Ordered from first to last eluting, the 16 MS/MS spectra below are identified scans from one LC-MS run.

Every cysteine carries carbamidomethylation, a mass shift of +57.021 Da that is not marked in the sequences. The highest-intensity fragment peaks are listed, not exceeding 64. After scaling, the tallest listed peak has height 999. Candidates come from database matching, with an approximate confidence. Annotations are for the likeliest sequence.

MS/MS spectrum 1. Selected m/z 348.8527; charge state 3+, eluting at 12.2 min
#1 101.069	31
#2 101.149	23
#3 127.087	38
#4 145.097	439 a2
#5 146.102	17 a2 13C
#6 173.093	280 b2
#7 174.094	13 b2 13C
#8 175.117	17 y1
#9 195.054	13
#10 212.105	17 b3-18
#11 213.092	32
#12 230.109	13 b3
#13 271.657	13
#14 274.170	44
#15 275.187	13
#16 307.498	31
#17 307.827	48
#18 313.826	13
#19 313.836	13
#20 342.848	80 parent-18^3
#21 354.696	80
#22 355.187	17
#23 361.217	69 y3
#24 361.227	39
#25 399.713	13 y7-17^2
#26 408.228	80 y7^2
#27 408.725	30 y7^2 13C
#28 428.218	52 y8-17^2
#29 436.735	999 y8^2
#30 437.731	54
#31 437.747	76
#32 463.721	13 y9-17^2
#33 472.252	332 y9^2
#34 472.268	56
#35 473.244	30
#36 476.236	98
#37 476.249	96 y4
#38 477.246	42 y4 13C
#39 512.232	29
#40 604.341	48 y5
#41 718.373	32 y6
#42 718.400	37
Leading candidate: TAGPNKDSVR [0.99]

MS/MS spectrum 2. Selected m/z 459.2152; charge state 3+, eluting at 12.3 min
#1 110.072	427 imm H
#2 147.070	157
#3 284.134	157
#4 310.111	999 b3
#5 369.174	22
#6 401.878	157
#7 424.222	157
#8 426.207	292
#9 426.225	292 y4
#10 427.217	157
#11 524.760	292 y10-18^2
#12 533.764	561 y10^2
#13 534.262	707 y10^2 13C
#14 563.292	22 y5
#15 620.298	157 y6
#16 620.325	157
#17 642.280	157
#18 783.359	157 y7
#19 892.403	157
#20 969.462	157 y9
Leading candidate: DGHPSVYGHGGHR [0.99]

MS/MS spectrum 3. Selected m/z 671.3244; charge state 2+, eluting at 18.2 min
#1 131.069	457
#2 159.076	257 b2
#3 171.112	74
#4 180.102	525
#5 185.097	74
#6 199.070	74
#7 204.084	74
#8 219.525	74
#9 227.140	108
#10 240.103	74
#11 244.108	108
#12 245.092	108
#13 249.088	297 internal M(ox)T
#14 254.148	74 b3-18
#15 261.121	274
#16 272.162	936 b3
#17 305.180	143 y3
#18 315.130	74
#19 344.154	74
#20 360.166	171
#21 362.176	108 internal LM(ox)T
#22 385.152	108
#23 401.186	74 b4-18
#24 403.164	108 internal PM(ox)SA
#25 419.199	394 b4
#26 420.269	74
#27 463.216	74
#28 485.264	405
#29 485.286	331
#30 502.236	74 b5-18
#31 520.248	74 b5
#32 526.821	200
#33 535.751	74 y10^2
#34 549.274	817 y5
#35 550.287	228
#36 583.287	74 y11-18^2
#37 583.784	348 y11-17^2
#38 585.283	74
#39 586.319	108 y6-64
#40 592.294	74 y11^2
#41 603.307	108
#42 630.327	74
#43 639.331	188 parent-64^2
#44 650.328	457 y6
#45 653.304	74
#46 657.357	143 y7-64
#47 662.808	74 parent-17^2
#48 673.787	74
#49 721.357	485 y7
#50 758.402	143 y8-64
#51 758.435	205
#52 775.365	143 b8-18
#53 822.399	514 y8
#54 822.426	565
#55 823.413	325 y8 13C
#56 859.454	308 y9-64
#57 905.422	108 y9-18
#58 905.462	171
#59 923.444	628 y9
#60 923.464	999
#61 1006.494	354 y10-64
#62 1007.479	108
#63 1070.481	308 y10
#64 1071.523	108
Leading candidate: SALM(ox)TTATPM(ox)SAK [0.99]

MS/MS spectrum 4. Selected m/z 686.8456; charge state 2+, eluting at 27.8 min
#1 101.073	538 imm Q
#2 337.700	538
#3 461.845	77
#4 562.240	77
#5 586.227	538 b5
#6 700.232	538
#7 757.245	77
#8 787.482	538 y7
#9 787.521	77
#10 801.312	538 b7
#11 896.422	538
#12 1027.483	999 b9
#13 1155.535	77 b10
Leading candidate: (pyro)-QSYSHNTILQAK [0.90]

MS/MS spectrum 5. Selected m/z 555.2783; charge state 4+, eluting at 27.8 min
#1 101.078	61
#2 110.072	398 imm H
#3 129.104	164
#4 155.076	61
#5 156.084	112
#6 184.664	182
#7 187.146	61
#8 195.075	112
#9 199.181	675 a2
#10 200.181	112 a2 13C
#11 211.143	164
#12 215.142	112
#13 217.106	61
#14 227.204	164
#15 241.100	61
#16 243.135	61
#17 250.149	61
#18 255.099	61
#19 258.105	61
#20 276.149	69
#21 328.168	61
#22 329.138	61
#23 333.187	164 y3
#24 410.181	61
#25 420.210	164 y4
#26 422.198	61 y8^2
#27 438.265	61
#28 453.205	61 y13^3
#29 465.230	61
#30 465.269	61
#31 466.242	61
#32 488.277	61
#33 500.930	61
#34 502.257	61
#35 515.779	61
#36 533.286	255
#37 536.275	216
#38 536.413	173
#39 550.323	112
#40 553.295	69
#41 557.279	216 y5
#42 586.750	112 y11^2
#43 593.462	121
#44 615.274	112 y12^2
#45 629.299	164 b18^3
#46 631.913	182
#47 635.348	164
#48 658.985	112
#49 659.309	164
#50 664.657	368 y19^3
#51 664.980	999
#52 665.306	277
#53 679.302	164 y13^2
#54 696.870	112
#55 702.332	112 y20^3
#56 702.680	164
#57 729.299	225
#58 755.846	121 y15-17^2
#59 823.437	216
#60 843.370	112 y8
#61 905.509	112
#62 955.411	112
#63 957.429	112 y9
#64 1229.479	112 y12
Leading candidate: IIVDLHAVQGSQNGNDHSGTR [0.99]

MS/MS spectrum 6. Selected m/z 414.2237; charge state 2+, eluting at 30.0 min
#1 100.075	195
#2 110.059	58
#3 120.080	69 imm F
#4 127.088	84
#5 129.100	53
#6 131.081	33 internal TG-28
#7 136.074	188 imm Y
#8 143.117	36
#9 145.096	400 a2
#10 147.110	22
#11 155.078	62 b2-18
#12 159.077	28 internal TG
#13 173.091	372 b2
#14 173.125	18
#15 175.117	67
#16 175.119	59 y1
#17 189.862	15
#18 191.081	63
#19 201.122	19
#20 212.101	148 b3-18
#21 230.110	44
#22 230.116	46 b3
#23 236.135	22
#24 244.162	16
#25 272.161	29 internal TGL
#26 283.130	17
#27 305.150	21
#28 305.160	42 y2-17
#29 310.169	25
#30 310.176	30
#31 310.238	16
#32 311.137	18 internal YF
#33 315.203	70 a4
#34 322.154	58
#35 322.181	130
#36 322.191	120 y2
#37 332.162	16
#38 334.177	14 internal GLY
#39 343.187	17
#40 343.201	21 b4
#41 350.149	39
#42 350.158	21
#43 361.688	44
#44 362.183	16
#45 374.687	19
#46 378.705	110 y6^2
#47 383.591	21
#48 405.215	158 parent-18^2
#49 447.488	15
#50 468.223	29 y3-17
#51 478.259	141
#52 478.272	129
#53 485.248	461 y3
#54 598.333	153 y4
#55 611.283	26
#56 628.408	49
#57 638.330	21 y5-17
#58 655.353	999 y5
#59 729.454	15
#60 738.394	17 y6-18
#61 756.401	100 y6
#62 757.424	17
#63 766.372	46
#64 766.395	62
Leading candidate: ATGLYFR [0.99]

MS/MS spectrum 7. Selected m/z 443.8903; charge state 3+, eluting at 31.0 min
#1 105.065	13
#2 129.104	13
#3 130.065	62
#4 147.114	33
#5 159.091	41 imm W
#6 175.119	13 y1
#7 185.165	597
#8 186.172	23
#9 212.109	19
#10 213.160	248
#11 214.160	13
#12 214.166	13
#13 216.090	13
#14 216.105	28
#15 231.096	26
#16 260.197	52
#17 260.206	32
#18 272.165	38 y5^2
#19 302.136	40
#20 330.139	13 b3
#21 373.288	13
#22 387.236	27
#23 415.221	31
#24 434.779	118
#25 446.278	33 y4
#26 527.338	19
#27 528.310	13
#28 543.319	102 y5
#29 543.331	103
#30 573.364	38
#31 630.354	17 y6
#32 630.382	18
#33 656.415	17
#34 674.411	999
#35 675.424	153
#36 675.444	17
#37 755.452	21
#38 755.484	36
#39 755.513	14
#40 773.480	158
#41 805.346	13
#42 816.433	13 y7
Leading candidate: SQNPSWSPSAIR [0.90]

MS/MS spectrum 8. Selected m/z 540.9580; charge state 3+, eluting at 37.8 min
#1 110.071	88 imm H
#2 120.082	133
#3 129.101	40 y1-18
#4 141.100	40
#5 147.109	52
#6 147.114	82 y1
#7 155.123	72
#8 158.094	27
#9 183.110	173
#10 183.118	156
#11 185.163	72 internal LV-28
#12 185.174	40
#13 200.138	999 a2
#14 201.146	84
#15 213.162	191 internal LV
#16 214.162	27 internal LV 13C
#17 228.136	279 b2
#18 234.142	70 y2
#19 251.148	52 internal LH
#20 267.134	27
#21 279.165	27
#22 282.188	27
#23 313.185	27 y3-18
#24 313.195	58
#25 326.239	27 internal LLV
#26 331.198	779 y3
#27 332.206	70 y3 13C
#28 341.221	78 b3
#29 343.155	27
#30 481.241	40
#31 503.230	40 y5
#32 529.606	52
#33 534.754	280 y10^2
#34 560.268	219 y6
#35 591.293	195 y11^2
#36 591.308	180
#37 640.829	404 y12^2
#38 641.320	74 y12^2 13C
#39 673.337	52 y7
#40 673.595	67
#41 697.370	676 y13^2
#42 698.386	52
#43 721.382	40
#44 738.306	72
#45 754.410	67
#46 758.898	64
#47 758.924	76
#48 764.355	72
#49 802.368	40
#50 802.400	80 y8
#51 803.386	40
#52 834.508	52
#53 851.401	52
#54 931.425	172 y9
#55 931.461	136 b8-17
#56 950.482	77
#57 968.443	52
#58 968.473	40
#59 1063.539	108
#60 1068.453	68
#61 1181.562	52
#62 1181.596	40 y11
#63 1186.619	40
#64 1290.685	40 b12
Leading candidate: NLLVLHEELGGDPSK [0.99]

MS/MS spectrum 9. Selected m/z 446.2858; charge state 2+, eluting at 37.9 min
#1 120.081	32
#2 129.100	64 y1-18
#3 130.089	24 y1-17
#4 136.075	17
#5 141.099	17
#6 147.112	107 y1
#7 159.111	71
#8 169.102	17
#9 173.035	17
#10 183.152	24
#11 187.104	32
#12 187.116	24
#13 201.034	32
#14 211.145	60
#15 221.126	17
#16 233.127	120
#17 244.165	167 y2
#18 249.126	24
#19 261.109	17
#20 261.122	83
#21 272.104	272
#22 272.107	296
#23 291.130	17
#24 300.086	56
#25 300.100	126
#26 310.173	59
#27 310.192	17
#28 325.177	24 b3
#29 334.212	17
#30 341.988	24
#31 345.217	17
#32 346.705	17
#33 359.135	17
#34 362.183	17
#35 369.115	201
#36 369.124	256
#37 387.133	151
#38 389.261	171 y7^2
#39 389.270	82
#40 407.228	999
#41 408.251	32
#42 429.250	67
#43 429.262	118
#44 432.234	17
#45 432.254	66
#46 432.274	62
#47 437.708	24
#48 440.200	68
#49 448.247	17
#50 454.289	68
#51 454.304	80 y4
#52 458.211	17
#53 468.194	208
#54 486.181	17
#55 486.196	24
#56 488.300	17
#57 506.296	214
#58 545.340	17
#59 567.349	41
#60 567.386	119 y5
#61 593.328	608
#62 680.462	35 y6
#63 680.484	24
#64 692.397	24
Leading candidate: NPLLPLPK [0.90]

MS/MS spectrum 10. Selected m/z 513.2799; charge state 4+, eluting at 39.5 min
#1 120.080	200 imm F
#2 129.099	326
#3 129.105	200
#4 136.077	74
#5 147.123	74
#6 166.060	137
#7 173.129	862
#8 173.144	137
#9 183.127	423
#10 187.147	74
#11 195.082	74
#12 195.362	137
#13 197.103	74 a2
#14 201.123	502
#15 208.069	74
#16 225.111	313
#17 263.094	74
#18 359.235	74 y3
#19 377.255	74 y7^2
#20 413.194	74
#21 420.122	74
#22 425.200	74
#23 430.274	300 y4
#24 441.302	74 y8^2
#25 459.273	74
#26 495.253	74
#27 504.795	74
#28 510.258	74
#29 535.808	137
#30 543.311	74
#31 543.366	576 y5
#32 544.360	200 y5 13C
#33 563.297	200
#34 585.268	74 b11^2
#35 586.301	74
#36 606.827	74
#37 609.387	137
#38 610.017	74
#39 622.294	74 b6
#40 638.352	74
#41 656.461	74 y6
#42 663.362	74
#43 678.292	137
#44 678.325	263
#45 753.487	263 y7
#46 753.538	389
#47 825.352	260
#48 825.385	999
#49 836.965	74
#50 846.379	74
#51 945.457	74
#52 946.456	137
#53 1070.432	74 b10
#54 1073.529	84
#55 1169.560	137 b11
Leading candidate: SHGPDKGFEDVKPIIAALR [0.90]

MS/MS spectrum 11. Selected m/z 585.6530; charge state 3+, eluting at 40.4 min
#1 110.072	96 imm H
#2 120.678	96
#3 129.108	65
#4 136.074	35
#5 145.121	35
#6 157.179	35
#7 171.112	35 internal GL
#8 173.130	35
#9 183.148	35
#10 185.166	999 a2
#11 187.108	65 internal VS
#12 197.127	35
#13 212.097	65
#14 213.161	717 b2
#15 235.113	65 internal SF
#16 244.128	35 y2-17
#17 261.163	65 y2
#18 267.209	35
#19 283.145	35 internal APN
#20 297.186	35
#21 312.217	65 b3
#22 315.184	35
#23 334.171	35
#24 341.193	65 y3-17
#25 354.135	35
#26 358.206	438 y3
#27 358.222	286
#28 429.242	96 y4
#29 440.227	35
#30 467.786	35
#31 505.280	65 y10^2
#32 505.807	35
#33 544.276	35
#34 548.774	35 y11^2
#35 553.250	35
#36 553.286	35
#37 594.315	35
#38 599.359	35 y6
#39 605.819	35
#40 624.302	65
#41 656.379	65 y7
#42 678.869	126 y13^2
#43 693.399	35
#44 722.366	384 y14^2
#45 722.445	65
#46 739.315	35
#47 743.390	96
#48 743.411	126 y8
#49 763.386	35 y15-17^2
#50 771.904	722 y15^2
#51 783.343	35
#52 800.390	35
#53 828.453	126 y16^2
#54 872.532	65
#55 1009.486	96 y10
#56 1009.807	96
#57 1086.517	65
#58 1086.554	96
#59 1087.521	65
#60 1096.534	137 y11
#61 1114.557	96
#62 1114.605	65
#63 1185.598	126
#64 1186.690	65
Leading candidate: VLVSFLSHESGGLAPNK [0.99]

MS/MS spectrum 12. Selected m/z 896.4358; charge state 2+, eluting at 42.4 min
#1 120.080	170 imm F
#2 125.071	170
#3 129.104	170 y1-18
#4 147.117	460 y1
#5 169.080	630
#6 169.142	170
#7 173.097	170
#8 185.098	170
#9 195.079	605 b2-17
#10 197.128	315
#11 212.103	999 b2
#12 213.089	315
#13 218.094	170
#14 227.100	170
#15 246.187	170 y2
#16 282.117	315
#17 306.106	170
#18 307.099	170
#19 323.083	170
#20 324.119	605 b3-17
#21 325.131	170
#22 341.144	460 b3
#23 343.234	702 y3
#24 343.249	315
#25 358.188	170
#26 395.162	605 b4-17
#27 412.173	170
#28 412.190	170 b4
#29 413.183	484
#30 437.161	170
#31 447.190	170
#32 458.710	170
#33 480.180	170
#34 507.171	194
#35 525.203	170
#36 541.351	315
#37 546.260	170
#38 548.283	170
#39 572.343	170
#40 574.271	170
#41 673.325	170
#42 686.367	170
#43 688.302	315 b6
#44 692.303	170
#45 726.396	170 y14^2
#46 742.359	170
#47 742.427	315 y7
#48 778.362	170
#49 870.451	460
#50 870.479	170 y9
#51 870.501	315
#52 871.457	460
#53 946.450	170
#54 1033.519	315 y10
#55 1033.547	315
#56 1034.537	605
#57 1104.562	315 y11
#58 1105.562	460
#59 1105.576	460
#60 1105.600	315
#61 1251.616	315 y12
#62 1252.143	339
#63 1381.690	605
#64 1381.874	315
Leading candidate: NPEAEFAYGAGNIDPVK [0.99]

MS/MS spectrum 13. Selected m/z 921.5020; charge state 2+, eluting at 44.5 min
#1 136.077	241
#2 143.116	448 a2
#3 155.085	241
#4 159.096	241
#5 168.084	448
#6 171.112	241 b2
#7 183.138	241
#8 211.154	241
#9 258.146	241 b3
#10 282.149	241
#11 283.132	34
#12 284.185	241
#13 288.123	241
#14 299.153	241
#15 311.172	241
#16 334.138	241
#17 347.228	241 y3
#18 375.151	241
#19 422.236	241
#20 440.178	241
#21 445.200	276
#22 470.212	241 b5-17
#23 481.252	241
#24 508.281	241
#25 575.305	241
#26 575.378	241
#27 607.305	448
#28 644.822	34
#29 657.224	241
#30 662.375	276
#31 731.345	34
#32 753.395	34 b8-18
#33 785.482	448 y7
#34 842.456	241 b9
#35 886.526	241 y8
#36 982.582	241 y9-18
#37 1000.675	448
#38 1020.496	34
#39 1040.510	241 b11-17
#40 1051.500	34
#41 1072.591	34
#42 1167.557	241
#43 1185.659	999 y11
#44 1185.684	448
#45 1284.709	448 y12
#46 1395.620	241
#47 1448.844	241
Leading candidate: GISTQAVNANTPILDSIK [0.90]

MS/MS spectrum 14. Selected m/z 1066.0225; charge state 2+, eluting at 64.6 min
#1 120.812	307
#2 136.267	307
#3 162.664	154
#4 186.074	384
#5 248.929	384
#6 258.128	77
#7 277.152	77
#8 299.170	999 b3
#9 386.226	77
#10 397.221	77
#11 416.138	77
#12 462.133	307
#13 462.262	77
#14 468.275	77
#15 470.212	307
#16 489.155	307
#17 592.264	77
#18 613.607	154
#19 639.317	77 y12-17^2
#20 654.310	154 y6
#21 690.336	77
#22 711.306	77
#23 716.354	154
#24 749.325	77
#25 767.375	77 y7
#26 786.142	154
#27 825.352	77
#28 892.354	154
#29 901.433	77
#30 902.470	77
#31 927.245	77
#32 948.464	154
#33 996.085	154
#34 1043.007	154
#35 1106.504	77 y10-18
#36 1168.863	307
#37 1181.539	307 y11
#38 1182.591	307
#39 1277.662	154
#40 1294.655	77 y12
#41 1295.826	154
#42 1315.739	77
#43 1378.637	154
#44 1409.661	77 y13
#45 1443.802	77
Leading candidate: NALYLFDIGQNDLADSFSK [0.90]

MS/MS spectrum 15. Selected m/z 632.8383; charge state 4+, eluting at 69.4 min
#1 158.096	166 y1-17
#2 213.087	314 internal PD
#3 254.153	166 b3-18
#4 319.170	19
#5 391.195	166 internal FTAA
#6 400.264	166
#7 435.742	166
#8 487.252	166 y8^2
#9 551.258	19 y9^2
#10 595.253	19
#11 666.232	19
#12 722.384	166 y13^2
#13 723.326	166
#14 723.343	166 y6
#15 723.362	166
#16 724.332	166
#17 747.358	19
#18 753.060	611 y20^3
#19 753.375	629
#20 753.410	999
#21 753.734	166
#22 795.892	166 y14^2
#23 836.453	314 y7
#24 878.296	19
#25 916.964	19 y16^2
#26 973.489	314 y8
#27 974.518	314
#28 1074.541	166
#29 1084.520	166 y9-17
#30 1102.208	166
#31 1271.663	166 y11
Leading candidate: ASIPDIVNKFTAAVQHLYQEGAR [0.90]

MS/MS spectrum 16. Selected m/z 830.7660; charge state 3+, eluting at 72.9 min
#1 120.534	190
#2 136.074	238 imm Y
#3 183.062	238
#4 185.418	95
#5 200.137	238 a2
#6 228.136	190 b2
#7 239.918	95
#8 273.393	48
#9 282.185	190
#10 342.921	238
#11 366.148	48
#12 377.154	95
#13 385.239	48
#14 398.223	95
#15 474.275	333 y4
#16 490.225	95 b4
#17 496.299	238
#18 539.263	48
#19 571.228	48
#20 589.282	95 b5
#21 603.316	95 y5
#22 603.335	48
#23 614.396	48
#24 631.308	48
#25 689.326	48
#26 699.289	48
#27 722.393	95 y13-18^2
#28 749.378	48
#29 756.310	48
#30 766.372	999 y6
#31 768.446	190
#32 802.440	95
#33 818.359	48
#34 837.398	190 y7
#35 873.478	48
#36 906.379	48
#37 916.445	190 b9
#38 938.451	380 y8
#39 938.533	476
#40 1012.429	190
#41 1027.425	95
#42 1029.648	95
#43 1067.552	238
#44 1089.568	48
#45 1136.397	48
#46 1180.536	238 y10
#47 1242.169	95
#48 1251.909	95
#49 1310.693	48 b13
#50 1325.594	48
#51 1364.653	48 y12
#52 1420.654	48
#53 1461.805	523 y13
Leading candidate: NLDFVQAAGLPLAIETAYEGLER [0.99]

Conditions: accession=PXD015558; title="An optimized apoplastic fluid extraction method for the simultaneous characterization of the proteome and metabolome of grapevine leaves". Species: Vitis vinifera. The sample: material: leaf apoplastic fluid; extract: apoplastic proteins, methanol/ammonium acetate precipitated, in-gel trypsin digest. Cleaved with trypsin. Spectrometer: TripleTOF 6600.